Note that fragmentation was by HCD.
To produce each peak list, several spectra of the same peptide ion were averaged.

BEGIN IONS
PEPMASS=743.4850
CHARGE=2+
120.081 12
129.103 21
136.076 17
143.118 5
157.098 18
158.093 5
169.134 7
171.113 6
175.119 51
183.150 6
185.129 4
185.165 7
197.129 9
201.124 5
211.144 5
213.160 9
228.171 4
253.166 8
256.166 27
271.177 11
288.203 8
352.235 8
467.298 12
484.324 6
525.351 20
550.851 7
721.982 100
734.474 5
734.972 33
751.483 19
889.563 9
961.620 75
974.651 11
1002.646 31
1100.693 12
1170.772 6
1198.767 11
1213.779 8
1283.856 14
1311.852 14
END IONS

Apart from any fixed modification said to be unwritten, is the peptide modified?
Yes, this peptide has carbamylation on the N-terminus.

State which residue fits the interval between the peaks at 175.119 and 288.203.
Peak-to-peak difference 113.084; matches leucine or isoleucine (L/I), residue mass 113.084.

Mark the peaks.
{"a(1)": 129.10, "int GL-CO": 143.12, "b(1)": 157.10, "y(1)-NH3": 158.09, "int PV-CO": 169.13, "int GL": 171.11, "y(1)": 175.12, "int PL-CO": 183.15, "int VI-CO": 185.17, "int PV": 197.13, "int PL": 211.14, "int VI": 213.16, "a(2)": 228.17, "b(2)": 256.17, "y(2)-NH3": 271.18, "y(2)": 288.20, "y(4)-NH3": 467.30, "y(4)": 484.32, "b(4)": 525.35, "y(10)-NH3²⁺": 550.85, "prec-H2O²⁺": 734.47, "prec-NH3²⁺": 734.97, "y(7)": 751.48, "b(8)": 889.56, "y(9)": 961.62, "a(9)": 974.65, "b(9)": 1002.65, "y(10)-NH3": 1100.69, "a(11)": 1170.77, "b(11)": 1198.77, "y(11)-NH3": 1213.78, "a(12)": 1283.86, "b(12)": 1311.85}

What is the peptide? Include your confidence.
(carb)-IVIRPLPGLPVIR, high